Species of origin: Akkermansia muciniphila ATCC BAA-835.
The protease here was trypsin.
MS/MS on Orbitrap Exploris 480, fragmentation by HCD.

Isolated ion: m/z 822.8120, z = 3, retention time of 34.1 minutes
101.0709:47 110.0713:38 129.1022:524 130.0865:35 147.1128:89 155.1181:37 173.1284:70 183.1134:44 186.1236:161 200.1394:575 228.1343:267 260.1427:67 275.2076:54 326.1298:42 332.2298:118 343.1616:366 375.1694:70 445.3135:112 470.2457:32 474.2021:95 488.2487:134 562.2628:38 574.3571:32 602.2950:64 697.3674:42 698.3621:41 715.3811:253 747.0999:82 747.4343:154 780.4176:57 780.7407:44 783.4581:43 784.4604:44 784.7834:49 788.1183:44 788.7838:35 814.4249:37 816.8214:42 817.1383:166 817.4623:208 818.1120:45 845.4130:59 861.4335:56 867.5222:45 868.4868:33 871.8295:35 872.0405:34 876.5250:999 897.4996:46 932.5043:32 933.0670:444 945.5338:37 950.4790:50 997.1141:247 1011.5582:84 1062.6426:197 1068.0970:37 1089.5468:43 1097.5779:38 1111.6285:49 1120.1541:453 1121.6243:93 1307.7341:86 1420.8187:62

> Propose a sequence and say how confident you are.
1. NIDMKIPLVVRLEGTNVEIGKK, firm

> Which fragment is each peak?
147.1128 is y1, 275.2076 is y2, 332.2298 is y3, 445.3135 is y4, 574.3571 is y5, 945.5338 is y9, 876.5250 is y16 2+, 933.0670 is y17 2+, 997.1141 is y18 2+, 1062.6426 is y19 2+, 1120.1541 is y20 2+, 747.0999 is y20 3+, 228.1343 is b2, 343.1616 is b3, 474.2021 is b4, 602.2950 is b5, 715.3811 is b6, 897.4996 is b16 2+, 1011.5582 is b18 2+, 1068.0970 is b19 2+, 129.1022 is y1-H2O, 130.0865 is y1-NH3, 867.5222 is y16-H2O 2+, 1111.6285 is y20-NH3 2+, 697.3674 is b6-H2O, 200.1394 is a2, 817.1383 is parent-NH3 3+, 186.1236 is int GK, 260.1427 is int MK, 375.1694 is int DMK, 747.4343 is y20 3+ M+1